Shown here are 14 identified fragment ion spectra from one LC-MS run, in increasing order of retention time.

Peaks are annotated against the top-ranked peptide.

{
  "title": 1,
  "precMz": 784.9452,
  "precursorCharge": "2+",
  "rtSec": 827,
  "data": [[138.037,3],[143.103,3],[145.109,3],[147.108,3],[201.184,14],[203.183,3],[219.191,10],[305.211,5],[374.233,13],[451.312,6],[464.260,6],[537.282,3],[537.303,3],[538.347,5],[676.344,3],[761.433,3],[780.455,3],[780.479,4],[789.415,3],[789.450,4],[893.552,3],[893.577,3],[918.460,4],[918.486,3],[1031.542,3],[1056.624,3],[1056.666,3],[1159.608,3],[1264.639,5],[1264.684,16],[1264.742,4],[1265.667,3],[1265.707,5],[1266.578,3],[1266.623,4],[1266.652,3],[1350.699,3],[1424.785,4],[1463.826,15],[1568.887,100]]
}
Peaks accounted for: 451.312 y1 +K[iTRAQ8plex]; 538.347 y2 +S; 780.479 y4 +IE; 893.552 y5 +L; 676.344 b3 +[iTRAQ8plex]-NPC[Carbamidomethyl]; 789.415 b4 +L; 1031.542 b6 +IE; 1568.887 prec; 305.211 whole tag
Interpretation: [iTRAQ8plex]-NPC[Carbamidomethyl]LIESK[iTRAQ8plex]
Assignment confidence: probable

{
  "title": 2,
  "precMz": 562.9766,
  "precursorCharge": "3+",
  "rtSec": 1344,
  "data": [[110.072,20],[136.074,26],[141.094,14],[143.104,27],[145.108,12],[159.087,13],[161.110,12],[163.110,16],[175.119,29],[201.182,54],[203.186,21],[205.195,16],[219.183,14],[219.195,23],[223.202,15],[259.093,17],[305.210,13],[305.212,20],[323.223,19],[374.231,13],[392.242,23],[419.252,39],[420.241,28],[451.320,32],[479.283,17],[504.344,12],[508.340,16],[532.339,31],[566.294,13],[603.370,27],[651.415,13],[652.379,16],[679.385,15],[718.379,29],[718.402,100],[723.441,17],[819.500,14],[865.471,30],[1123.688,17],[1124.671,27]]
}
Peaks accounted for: 451.320 y1 +K[iTRAQ8plex]; 508.340 y2 +G; 723.441 y5 +AGS; 419.252 b1 +[iTRAQ8plex]-N; 532.339 b2 +L; 603.370 b3 +A; 718.402 b4 +D; 865.471 b5 +F; 504.344 a2; 305.212 whole tag
Interpretation: [iTRAQ8plex]-NLADFVAGSGK[iTRAQ8plex]
Assignment confidence: secure

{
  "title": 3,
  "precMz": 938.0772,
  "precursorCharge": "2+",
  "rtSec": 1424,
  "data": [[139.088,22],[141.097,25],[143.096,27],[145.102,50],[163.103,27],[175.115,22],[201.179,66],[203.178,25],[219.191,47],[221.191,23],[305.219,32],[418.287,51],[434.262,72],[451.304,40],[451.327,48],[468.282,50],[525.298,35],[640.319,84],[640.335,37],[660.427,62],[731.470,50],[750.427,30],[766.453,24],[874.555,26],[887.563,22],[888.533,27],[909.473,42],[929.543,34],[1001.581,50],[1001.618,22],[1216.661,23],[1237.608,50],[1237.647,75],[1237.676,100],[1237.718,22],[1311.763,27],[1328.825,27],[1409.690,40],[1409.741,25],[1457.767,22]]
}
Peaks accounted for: 451.327 y1 +K[iTRAQ8plex]; 874.555 y5; 1328.825 y10; 434.262 b1 +[iTRAQ8plex]-E; 660.427 b3 +II; 731.470 b4 +A; 887.563 b6 +GV; 1001.581 b7 +N; 1311.763 b10 +PNV
Interpretation: [iTRAQ8plex]-EIIAGVNPNVIK[iTRAQ8plex]
Assignment confidence: secure

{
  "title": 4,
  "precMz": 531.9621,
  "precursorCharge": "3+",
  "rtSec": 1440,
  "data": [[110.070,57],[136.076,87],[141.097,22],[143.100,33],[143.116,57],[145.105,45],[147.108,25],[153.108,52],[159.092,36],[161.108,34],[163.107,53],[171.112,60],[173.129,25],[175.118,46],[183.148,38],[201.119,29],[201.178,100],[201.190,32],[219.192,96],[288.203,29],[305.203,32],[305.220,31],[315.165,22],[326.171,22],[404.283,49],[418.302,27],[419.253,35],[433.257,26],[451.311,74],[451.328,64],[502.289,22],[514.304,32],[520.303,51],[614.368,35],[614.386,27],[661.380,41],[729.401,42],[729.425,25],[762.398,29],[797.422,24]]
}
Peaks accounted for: 175.118 y1 +R; 288.203 y2 +I; 514.304 y4 +PE; 520.303 b2 +[iTRAQ8plex]-QS; 502.289 b2-H2O
Interpretation: [iTRAQ8plex]-QSLAQTFPEIR
Assignment confidence: probable

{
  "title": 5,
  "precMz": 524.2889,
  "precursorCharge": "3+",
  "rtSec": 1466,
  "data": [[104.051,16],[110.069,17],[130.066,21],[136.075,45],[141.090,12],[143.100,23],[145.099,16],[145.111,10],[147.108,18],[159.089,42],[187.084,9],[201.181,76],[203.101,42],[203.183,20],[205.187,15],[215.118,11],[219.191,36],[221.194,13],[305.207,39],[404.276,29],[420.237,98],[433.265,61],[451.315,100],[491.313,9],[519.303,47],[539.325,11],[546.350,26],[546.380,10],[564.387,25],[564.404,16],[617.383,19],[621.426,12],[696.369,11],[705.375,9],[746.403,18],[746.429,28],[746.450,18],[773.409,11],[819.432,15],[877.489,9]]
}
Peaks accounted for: 451.315 y1 +K[iTRAQ8plex]; 564.404 y2 +L; 621.426 y3 +G; 420.237 b1 +[iTRAQ8plex]-D; 519.303 b2 +V; 705.375 b3 +W; 819.432 b4 +N; 491.313 a2; 104.051 immonium M; 159.089 immonium W
Interpretation: [iTRAQ8plex]-DVWNMGLK[iTRAQ8plex]
Assignment confidence: secure

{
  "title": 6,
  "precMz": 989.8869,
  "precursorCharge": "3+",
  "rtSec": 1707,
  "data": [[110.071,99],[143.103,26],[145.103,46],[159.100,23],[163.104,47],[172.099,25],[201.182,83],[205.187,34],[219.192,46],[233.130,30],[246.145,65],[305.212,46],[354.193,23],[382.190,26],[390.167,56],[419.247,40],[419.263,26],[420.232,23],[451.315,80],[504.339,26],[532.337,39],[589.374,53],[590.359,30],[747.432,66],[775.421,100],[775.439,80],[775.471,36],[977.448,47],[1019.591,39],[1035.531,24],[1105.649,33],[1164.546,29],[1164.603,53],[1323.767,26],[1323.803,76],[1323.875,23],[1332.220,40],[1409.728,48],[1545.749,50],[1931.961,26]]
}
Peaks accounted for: 451.315 y1 +K[iTRAQ8plex]; 1323.803 y6; 419.263 b1 +[iTRAQ8plex]-N; 532.337 b2 +L; 775.439 b4 +GW; 1164.603 b7 +PYE; 1545.749 b10 +PFH; 504.339 a2; 390.167 internal PYE; 110.071 immonium H; 305.212 whole tag
Interpretation: [iTRAQ8plex]-NLGWPYEPFHVPEDVK[iTRAQ8plex]K[iTRAQ8plex]
Assignment confidence: probable

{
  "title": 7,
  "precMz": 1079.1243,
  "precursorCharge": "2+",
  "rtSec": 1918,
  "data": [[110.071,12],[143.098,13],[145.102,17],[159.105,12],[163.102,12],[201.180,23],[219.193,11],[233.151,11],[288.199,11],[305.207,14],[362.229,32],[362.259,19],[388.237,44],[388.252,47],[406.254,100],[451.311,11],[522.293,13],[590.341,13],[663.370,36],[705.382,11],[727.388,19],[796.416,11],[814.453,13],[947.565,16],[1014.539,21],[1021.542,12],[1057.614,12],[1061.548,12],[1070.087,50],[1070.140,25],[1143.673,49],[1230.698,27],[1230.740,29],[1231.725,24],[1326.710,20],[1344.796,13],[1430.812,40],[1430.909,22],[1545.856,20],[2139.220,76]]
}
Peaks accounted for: 522.293 y4; 947.565 y8; 1143.673 y10 +PV; 1230.698 y11 +S; 1430.812 y13 +SI; 406.254 b1 +[iTRAQ8plex]-T; 590.341 b3 +PS; 727.388 b4 +H; 1014.539 b7 +SIS; 705.382 b11^2; 796.416 b5-H2O; 1070.087 prec-H2O^2; 110.071 immonium H; 305.207 whole tag
Interpretation: [iTRAQ8plex]-TPSHSISPVAQLIYIAR
Assignment confidence: secure

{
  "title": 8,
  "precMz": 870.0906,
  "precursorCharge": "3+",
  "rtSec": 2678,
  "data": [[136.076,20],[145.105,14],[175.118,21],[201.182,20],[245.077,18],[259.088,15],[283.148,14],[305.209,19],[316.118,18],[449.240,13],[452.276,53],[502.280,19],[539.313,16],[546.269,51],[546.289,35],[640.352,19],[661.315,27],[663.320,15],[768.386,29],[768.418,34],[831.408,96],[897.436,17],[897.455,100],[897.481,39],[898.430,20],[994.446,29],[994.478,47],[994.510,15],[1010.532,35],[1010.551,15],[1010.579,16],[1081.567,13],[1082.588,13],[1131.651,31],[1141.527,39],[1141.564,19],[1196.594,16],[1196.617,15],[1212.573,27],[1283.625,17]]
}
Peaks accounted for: 175.118 y1 +R; 546.269 y4 +SHF; 661.315 y5 +D; 831.408 y7 +GI; 994.478 y8 +Y; 1141.527 y9 +F; 1212.573 y10 +A; 1283.625 y11 +A; 452.276 b1 +[iTRAQ8plex]-F; 539.313 b2 +S; 640.352 b3 +T; 768.418 b4 +Q; 897.455 b5 +E; 1010.551 b6 +L; 1081.567 b7 +A; 1196.617 b8 +D; 245.077 internal DE; 136.076 immonium Y; 305.209 whole tag
Interpretation: [iTRAQ8plex]-FSTQELADEAAFYGIDSHFR
Assignment confidence: secure

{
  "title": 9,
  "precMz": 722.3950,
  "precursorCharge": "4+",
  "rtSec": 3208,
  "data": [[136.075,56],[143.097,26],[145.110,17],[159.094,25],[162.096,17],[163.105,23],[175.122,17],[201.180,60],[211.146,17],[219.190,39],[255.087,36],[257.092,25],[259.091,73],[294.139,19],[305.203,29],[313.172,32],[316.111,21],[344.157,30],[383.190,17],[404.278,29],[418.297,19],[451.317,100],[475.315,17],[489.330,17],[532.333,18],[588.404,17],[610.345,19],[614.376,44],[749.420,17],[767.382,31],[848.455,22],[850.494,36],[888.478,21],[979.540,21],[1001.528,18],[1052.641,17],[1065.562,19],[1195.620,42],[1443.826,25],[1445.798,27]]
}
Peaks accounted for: 451.317 y1 +K[iTRAQ8plex]; 614.376 y2 +Y; 404.278 b1 +[iTRAQ8plex]-V; 475.315 b2 +A; 588.404 b3 +L; 850.494 b5 +FD; 1195.620 b9; 136.075 immonium Y
Interpretation: [iTRAQ8plex]-VALFDSSGNPVAILNDIEIYK[iTRAQ8plex]
Assignment confidence: probable

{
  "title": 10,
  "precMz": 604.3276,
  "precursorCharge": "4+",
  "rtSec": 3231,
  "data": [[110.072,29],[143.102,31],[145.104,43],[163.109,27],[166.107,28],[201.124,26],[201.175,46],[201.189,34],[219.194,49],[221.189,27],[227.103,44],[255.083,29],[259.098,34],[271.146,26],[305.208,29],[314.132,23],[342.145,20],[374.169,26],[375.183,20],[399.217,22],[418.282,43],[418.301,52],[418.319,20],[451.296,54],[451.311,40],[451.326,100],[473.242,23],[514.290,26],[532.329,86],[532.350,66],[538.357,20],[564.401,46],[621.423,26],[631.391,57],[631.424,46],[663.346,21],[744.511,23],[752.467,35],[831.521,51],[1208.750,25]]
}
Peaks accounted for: 451.311 y1 +K[iTRAQ8plex]; 564.401 y2 +L; 621.423 y3 +G; 752.467 y4 +M; 418.301 b1 +[iTRAQ8plex]-I; 532.350 b2 +N; 831.521 b5 +VLS; 314.132 internal SPE; 374.169 internal PEF; 473.242 internal PEFV
Interpretation: [iTRAQ8plex]-INVLSPEFVETEMGLK[iTRAQ8plex]
Assignment confidence: probable

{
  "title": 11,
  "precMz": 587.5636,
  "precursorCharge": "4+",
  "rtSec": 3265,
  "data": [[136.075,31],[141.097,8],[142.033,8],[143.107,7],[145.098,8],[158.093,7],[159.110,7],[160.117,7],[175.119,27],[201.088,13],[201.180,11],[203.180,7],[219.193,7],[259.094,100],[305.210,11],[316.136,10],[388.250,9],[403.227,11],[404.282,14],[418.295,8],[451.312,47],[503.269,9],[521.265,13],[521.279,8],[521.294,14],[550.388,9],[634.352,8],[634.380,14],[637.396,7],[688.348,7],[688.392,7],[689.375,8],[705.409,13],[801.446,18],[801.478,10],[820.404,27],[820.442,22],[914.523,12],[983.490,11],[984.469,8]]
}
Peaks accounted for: 451.312 y1 +K[iTRAQ8plex]; 550.388 y2 +V; 521.294 b2 +[iTRAQ8plex]-TD; 634.380 b3 +L; 705.409 b4 +A; 820.442 b5 +D; 983.490 b6 +Y; 503.269 b2-H2O; 136.075 immonium Y
Interpretation: [iTRAQ8plex]-TDLADYIAELSDVSVK[iTRAQ8plex]
Assignment confidence: probable

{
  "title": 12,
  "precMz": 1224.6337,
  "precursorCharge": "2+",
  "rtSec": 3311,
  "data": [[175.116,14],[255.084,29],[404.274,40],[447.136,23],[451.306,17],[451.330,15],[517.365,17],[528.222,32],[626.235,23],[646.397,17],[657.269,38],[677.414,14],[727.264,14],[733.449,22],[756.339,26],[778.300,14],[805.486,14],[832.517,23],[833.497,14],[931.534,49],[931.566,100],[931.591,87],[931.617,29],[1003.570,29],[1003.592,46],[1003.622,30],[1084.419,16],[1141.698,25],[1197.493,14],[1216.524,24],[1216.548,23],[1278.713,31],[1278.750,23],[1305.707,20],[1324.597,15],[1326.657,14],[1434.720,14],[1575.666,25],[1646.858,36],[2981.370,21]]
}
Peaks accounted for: 175.116 y1 +R; 805.486 y7; 1003.592 y9 +PT; 1305.707 y12 +SNT; 1434.720 y13 +E; 1646.858 y15 +PD
Interpretation: [iTRAQ8plex]-DDPAVPDESNTPTFASVILR
Assignment confidence: probable

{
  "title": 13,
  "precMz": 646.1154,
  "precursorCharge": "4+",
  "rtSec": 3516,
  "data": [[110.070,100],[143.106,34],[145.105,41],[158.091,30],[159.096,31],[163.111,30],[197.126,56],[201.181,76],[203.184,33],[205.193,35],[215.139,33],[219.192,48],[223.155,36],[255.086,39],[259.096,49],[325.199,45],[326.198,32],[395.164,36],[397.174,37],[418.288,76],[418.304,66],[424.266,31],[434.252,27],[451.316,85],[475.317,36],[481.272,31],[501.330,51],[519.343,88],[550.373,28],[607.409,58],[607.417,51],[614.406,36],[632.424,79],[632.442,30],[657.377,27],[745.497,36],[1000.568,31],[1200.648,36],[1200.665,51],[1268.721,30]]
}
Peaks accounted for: 607.417 y2 +K[iTRAQ8plex]R; 1000.568 y5 +MFD; 1200.665 y7 +LS; 657.377 y8^2 +I; 519.343 b2 +[iTRAQ8plex]-IT; 632.424 b3 +L; 1268.721 b9; 158.091 y1-NH3; 501.330 b2-H2O; 614.406 b3-H2O; 395.164 internal AGEH; 110.070 immonium H
Interpretation: [iTRAQ8plex]-ITLLEAGEHILSMFDK[iTRAQ8plex]R
Assignment confidence: probable

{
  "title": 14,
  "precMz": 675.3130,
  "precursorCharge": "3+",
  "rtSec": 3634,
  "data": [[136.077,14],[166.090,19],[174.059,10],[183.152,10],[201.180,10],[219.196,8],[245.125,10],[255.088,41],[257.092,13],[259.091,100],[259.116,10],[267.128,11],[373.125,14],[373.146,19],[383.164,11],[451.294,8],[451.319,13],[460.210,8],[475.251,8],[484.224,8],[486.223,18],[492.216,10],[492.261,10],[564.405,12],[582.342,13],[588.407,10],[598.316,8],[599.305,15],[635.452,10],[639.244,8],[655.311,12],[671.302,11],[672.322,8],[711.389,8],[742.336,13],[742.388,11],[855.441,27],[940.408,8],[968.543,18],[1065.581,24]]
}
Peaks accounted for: 492.261 y4; 855.441 y7 +LSY; 1065.581 y9 +PI; 174.059 b1 +[Acetyl]-M; 245.125 y2-NH3; 598.316 y10-NH3^2; 136.077 immonium Y
Interpretation: [Acetyl]-MDPNPTNFPILSYVMSR
Assignment confidence: probable

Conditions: This one is from Arachis hypogaea. The sample: run type: fraction series; material: shell; extract: high-pH reversed-phase peptide fraction; itraq channels: mixed treatment conditions. Digested with trypsin. Instrument used: TripleTOF 5600.